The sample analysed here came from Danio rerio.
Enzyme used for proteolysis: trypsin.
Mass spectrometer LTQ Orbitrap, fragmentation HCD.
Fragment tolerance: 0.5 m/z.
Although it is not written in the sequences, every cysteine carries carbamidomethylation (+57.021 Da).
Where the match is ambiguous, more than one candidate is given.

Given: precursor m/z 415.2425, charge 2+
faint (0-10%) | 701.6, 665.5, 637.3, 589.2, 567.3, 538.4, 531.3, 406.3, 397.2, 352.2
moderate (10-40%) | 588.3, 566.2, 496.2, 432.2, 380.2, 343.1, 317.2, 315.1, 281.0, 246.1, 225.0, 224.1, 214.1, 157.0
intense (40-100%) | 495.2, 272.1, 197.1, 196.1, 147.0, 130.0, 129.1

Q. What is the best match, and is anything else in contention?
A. QLGVDAVK
Est. probability: 99%

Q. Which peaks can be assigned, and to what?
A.
y(1)-H2O: 129.1
y(1): 147.0
a(2): 214.1
b(2)-H2O: 224.1
y(2): 246.1
b(3)-H2O: 281.0
y(3): 317.2
b(4)-H2O: 380.2
parent-H2O++: 406.3
y(4): 432.2
b(5)-H2O: 495.2
y(5): 531.3
b(6)-H2O: 566.2
y(6): 588.3
y(6) isotope: 589.2

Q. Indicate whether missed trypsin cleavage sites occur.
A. No missed cleavages.

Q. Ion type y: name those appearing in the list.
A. y1, y2, y3, y4, y5 and y6.